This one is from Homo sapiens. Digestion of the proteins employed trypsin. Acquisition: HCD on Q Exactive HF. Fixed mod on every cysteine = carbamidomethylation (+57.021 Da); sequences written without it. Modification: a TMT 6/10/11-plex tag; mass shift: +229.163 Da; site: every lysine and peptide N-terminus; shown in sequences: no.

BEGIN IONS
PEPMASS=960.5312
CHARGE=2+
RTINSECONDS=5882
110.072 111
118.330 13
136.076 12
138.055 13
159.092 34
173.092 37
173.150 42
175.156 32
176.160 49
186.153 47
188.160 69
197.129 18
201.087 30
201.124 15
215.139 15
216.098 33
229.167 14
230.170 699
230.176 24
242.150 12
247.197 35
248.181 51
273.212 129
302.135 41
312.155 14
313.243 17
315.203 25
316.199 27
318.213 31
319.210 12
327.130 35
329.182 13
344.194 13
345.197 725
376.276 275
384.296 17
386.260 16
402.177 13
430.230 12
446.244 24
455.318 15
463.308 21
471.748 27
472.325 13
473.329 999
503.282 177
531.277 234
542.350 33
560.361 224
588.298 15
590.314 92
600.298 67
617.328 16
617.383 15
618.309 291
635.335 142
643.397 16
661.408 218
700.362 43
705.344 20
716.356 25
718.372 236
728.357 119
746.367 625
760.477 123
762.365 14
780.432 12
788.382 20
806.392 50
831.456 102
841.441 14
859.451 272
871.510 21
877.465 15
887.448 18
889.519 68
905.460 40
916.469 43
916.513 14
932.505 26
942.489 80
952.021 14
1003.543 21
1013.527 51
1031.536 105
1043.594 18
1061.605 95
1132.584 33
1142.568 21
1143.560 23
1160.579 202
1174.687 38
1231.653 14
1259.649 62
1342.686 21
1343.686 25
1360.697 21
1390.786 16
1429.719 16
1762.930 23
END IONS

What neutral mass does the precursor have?
The value is 1919.048 Da, the product of (m/z − 1.00728) and 2.

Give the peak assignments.
y1 376.276; y2 473.329; y3 560.361; y4 661.408; y5 760.477; y6 889.519; y8 1061.605; y9 1174.687; b1 345.197; b2 531.277; b3 618.309; b4 746.367; b5 859.451; b7 1031.536; b8 1160.579; b9 1259.649; b10 1360.697; y2-H2O 455.318; y3-H2O 542.350; y4-H2O 643.397; y6-H2O 871.510; y8-H2O 1043.594; b3-H2O 600.298; b4-H2O 728.357; b5-H2O 841.441; b6-H2O 942.489; b7-H2O 1013.527; b8-H2O 1142.568; b8-NH3 1143.560; b10-H2O 1342.686; b11-H2O 1429.719; a2 503.282; a3 590.314; a4 718.372; a5 831.456; a7 1003.543; a8 1132.584; a9 1231.653; p-NH3++ 952.021; int. TA 173.092; int. IT-H2O 197.129; int. AE 201.087; int. VT 201.124; int. IT 215.139; int. SQ 216.098; int. QI 242.150; int. TAE 302.135; int. SQI 329.182; int. WSQ 402.177; int. SQIT 430.230; imm. W 159.092; intact tag 230.170; b10-H2O iso1 1343.686

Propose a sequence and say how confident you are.
1. DWSQITAEVTSPK: 99%